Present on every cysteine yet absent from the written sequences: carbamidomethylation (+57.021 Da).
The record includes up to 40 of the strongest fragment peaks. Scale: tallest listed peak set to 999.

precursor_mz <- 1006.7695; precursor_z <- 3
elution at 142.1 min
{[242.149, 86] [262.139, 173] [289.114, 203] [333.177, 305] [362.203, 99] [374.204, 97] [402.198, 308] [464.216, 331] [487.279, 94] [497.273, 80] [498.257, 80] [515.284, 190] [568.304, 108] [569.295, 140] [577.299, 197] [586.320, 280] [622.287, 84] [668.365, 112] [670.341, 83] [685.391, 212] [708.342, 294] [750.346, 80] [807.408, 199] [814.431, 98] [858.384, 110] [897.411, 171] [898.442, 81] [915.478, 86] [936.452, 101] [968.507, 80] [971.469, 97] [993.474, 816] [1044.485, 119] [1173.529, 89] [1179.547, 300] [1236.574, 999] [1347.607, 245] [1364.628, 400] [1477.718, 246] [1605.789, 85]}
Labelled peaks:
* 362.20 = y(3) +SQK
* 622.29 = y(5) +ME
* 750.35 = y(6) +Q
* 897.41 = y(7) +F
* 1044.49 = y(8) +F
* 1173.53 = y(9) +E
Proposed peptide: SVYEEDFEAPFLEMSAEFFQMESQK
Match confidence: probable
Mods: none | Molecular formula: C136H192N28O46S2 | Precursor error: -4.0 ppm | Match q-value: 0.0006 | Observed mass: 3017.287 Da | Stretches of unproven order: S1-A16, M21-E22, S23-K25
Another precursor seems to contribute: SSNLLAVETAGLEEQLQGWGEVMLMADK/3 at m/z 1007.16, with y(2) 262.14, b(3) 289.11, y(3) 333.18, b(4) 402.20, y(4) 464.22, b(5) 515.28, y(5) 577.30, b(6) 586.32, b(7) 685.39, y(6) 708.34, y(7) 807.41, b(8) 814.43, b(9) 915.48, y(8) 936.45, y(9) 993.47, y(11) 1236.57, y(12) 1364.63, y(13) 1477.72, y(14) 1605.79

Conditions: In terms of species, the sample is from Cricetulus griseus. Conditions of this sample: strain: CHO-K1 (monoclonal antibody producing); material: cells; medium: SFM-II; treatment: 37 °C (no shift). The protease here was trypsin. Which instrument and fragmentation? Orbitrap Eclipse and HCD.